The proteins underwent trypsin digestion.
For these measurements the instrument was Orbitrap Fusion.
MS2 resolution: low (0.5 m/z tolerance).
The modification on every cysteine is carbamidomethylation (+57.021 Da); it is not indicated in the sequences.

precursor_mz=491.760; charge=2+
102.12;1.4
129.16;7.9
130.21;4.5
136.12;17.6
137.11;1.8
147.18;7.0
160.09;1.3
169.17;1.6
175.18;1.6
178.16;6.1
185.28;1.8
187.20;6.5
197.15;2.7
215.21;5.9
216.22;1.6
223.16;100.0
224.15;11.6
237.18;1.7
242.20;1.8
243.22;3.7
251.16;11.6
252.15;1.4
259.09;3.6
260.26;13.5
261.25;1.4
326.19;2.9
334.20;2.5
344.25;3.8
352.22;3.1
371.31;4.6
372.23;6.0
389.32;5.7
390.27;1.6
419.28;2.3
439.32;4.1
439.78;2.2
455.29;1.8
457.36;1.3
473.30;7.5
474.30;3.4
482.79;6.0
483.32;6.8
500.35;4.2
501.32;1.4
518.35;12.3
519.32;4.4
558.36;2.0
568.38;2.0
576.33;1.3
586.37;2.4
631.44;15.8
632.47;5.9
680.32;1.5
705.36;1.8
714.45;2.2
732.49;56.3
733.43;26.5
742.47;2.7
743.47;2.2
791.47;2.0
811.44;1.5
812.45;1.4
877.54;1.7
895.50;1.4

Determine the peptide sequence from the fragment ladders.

The precursor appears at m/z 491.760 with charge 2+; its neutral mass is 981.505 Da.

We read the y series from the C-terminus, starting from water plus a proton (19.018):
y1 147.18: +128.16 = K/Q
y2 260.26: +113.08 = L/I
y3 389.32: +129.06 = E
y4 518.35: +129.03 = E
y5 631.44: +113.09 = L/I
y6 732.49: +101.05 = T
Subtract the last y ion from the whole peptide (MH+): 250.02 = a mass that would fit H + L/I, or S + Y

b series, reading in from the N-terminus, initial value a proton (1.007):
b2 251.16: +250.15 = a mass that would fit H + L/I, or S + Y
b3 352.22: +101.06 = T

That gives (250.15 Da)TLEEL(K/Q); these steps do not settle the rest. Read L as L or I.

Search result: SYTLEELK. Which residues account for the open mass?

SY accounts for the 250.15 gap (calc. 250.095).
Peptide mass: 981.502 Da (calculated).

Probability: 99%
Ions assigned:
129.16  y(1)-H2O
136.12  immonium Y
147.18  y(1)
223.16  a(2)
243.22  y(2)-NH3
251.16  b(2)
260.26  y(2)
334.20  b(3)-H2O
352.22  b(3)
371.31  y(3)-H2O
372.23  y(3)-NH3
389.32  y(3)
390.27  y(3) M+1
482.79  precursor-H2O(2+)
500.35  y(4)-H2O
518.35  y(4)
519.32  y(4) M+1
631.44  y(5)
632.47  y(5) M+1
714.45  y(6)-H2O
732.49  y(6)
733.43  y(6) M+1